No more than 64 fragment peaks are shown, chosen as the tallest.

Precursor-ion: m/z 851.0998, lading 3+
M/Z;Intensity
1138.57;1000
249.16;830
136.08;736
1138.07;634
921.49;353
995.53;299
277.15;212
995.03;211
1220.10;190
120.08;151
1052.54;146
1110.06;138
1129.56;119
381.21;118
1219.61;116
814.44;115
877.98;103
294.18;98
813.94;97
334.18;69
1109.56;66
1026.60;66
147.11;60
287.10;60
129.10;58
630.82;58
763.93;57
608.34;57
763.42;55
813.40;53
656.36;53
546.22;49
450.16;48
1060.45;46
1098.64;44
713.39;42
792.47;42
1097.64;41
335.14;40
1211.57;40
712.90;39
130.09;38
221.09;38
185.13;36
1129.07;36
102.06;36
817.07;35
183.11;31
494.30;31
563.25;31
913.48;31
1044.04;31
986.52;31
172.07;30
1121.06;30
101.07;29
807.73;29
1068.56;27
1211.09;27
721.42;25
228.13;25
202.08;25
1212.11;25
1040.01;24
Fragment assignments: [(147.11, "y1 +K"), (294.18, "y2 +F"), (381.21, "y3 +S"), (494.30, "y4 +L"), (608.34, "y5 +N"), (721.42, "y6 +L"), (792.47, "y7 +A"), (1068.56, "y9 +FE"), (656.36, "y11^2+ +SR"), (712.90, "y12^2+ +I"), (763.42, "y13^2+ +T"), (813.94, "y14^2+ +T"), (877.98, "y15^2+ +Q"), (995.03, "y17^2+ +FS"), (1052.54, "y18^2+ +D"), (1109.56, "y19^2+ +N"), (1138.07, "y20^2+ +G"), (1219.61, "y21^2+ +Y"), (813.40, "y21^3+"), (277.15, "b2 +LY"), (334.18, "b3 +G"), (563.25, "b5 +ND"), (1129.56, "b20^2+"), (129.10, "y1-H2O"), (130.09, "y1-NH3"), (986.52, "y17-NH3^2+"), (1129.07, "y20-H2O^2+"), (1211.09, "y21-NH3^2+"), (546.22, "b5-NH3"), (249.16, "a2"), (172.07, "internal-GN"), (185.13, "internal-AL"), (221.09, "internal-YG"), (228.13, "internal-LN"), (287.10, "internal-GND"), (335.14, "internal-YGN"), (450.16, "internal-YGND"), (101.07, "immonium Q"), (102.06, "immonium E"), (120.08, "immonium F"), (136.08, "immonium Y"), (763.93, "y13^2+ M+1"), (814.44, "y14^2+ M+1"), (995.53, "y17^2+ M+1"), (1110.06, "y19^2+ M+1"), (1138.57, "y20^2+ M+1"), (1220.10, "y21^2+ M+1")]
Sequence: LYGNDFSQTTISRFEALNLSFK
Reliability: 98%
Modified residues: none | Elemental formula: C116H175N29O36 | Share of listed intensity explained: 87% | Measured neutral mass: 2550.278 Da

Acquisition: The material is from Homo sapiens. Conditions of this sample: extract: whole proteome; method: triplex SILAC (light/medium/heavy), basic reversed-phase fractionation, Q Exactive; silac mix: light lenalidomide 1 uM, medium lenalidomide 10 uM, heavy DMSO; fraction: 04. Cleaved with trypsin. Note that fragmentation was by HCD.